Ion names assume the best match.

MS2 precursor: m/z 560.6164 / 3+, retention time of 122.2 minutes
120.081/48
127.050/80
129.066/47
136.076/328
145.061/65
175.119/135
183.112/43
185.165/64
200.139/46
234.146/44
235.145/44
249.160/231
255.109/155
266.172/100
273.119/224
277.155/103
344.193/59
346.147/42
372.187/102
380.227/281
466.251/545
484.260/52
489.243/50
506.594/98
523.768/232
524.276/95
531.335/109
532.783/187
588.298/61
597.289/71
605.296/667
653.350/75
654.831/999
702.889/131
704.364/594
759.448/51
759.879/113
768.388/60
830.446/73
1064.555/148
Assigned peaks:
- 175.119: y1
- 531.335: y4
- 266.172: y4²⁺
- 759.448: y6
- 380.227: y6²⁺
- 466.251: y8²⁺
- 523.768: y9²⁺
- 605.296: y10²⁺
- 654.831: y11²⁺
- 704.364: y12²⁺
- 768.388: y13²⁺
- 145.061: b2
- 273.119: b3
- 372.187: b4
- 759.879: y13-NH3²⁺
- 127.050: b2-H2O
- 255.109: b3-H2O
- 344.193: a4
- 136.076: immonium Y
Peptide: GSQVVYDGDLDSLRR (99%)
Mods: none
Elemental formula: C70H114N22O26
Monoisotopic mass: 1678.8275 Da
Explained intensity: 74%
Bond coverage: 9 of 14
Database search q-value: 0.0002
Observed mass: 1678.827 Da

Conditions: Sample details: organism: Synechococcus; treatment: uninfected. Protein cleavage by trypsin. Fragmentation: HCD; instrument: Q Exactive.